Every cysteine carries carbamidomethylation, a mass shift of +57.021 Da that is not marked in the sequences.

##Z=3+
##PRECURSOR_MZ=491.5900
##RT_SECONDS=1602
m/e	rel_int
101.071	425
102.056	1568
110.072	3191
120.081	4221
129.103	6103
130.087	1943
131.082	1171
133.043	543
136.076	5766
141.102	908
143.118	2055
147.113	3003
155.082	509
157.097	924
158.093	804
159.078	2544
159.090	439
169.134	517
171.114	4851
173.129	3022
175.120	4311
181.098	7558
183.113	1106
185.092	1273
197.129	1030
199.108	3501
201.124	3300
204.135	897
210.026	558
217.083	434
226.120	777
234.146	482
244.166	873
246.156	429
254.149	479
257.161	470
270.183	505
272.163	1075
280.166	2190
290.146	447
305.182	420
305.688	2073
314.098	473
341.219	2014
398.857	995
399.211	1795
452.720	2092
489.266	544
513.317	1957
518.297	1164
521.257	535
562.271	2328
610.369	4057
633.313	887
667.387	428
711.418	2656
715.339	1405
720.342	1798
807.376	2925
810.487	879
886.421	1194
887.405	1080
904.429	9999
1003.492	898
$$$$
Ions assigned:
y8 904.429
immonium Y 136.076
y1 175.120
immonium H 110.072
y7 807.376
b2 159.078
y4 562.271
y8++ 452.720
y6 720.342
y3 399.211
y8-H2O 886.421
a2 131.082
y8-NH3 887.405
b3 272.163
y9 1003.492
y5 633.313
a3 244.166
y1-NH3 158.093
b3-H2O 254.149
Ranked matches:
  TGLPTVPSSAYSHR, probability 99%
Modified residues: none | Precursor mass error: +4.2 ppm | Backbone bonds with an ion: 10 of 13 | Protein's organism: Homo sapiens

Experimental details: In terms of species, the sample is from Homo sapiens. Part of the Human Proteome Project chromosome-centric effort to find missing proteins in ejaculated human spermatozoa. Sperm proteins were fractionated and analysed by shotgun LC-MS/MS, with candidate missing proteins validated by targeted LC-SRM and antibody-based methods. Conditions of this sample: material: ejaculated spermatozoa. Digested with trypsin. Fragmented by HCD.